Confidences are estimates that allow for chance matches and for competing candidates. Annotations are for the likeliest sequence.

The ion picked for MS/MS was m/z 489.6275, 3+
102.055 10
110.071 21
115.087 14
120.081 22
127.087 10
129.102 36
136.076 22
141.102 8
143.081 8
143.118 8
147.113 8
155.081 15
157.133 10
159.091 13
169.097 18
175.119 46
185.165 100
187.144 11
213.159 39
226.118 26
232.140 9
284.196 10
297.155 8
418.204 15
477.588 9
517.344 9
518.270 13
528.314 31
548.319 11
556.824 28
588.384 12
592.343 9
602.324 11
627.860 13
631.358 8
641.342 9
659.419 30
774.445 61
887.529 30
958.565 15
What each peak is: y1 = 175.119 | y4 = 517.344 | y5 = 588.384 | y6 = 659.419 | y7 = 774.445 | y8 = 887.529 | y9 = 958.565 | y10^2+ = 528.314 | y11^2+ = 556.824 | y12^2+ = 592.343 | y13^2+ = 627.860 | b2 = 213.159 | b3 = 284.196 | a2 = 185.165 | internal AA-CO = 115.087 | internal GP-CO = 127.087 | internal PA-CO = 141.102 | internal AA = 143.081 | internal GP = 155.081 | internal PA = 169.097 | internal AGP = 226.118 | internal AAGP = 297.155
Top hit: LVAAGPALDAATLKR (very high)
PTMs: none | Chemical formula: C65H115N19O19 | Precursor error: -0.7 ppm | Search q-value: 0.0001 | Observed mass: 1465.861 Da

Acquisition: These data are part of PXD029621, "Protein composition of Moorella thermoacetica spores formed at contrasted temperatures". This sample is of Moorella thermoacetica ATCC 39073 origin. Cleaved with trypsin. The peptide ions were fragmented by HCD; the mass spectrometer was Exactive Plus.